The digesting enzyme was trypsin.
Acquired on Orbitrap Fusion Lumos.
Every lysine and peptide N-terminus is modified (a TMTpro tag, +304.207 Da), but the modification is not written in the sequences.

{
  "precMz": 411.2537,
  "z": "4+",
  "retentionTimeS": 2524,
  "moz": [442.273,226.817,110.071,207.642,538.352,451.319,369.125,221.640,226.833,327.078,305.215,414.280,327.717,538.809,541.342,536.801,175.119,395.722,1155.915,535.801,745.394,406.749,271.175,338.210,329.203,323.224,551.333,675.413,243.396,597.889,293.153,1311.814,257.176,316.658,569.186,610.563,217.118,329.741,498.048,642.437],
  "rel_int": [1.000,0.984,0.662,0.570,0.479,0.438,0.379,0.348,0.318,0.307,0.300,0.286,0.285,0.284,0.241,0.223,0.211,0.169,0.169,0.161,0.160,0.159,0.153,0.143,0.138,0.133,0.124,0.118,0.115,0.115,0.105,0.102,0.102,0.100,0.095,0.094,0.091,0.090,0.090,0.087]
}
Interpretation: HVLVVDHSK
Match confidence: 99%
PTMs: only the fixed ones
Elemental formula: C62[13C]14H126N16[15N]4O19
Monoisotopic mass: 1640.9859 Da
Bonds covered: 7 of 8
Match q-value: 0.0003
Annotation: y1 (451.319), y2 (538.352), y3 (675.413), y3^2 (338.210), y4^2 (395.722), y7^2 (551.333), b1 (442.273), b1^2 (221.640), b2 (541.342), b2^2 (271.175), b3^2 (327.717), y3-18^2 (329.203), a1 (414.280), p-18^4 (406.749), Imm-H (110.071), whole tag (305.215)